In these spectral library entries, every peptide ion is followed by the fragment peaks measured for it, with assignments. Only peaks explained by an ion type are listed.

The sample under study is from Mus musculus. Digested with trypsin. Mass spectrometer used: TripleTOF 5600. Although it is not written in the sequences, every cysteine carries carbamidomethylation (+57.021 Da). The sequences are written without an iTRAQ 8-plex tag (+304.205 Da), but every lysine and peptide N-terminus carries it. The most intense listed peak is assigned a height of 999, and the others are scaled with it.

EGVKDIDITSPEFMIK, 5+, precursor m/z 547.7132
104.050	70	Imm-M
129.100	93	int. GV-CO
157.095	105	int. GV
185.091	119	int. SP
199.107	329	int. PE-CO
227.101	502	int. PE
229.118	151	int. DI
305.208	185	tag ion
314.134	114	int. SPE
374.170	255	int. PEF
434.252	453	b1
451.315	999	y1
473.267	76	b2-H2O
491.274	796	b2
562.351	114	a3
564.399	460	y2
590.343	175	b3
695.445	154	y3
776.441	76	int. KDID
842.500	119	y4
971.562	71	y5
1022.648	172	b4
1137.664	517	b5
1250.746	79	b6
1365.780	596	b7
1478.856	83	b8
1561.914	68	b9-H2O
1648.946	87	b10-H2O
1893.052	70	b12
ID confidence: near certain, 99%